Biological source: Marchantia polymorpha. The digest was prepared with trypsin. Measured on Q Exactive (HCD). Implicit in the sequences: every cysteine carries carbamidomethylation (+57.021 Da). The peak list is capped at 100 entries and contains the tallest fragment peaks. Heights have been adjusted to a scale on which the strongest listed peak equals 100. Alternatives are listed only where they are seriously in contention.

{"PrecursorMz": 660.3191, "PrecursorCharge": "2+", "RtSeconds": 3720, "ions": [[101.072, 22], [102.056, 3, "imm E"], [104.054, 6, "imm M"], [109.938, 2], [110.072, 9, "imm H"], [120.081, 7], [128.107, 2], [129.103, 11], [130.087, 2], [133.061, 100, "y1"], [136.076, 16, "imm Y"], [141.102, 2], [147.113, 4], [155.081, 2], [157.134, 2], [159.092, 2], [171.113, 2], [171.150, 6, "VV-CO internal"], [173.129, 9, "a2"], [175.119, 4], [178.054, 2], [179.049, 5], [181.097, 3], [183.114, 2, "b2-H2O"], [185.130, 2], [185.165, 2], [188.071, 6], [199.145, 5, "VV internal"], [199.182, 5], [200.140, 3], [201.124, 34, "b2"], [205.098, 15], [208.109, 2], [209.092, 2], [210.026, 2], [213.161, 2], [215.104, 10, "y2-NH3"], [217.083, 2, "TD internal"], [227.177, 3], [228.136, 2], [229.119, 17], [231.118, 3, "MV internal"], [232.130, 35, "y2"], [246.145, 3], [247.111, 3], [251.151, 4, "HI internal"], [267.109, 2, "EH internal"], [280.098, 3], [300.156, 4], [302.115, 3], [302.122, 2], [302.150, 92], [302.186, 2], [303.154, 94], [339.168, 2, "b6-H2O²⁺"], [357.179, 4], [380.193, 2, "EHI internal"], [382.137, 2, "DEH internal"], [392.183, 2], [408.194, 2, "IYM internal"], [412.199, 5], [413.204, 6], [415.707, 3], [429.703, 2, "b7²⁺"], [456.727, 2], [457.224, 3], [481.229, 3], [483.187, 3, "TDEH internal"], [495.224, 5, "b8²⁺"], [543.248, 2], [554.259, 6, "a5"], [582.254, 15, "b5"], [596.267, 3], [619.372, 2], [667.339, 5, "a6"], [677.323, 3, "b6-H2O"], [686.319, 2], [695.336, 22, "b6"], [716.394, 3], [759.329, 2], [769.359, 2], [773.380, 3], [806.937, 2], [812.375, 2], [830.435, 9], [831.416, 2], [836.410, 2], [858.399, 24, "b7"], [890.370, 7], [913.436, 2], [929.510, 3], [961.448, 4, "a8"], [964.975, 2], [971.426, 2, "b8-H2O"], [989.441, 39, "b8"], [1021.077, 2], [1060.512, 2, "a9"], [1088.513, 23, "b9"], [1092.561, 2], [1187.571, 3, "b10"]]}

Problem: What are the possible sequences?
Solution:
#1 VTDEHIYMVVN (0.99)

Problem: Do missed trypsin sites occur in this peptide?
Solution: No, none.

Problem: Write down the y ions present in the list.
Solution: y1 and y2.

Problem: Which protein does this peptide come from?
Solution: Aminomethyltransferase, mitochondrial (AXG93_1474s1190, A0A176WBQ4), residues 565 to 575.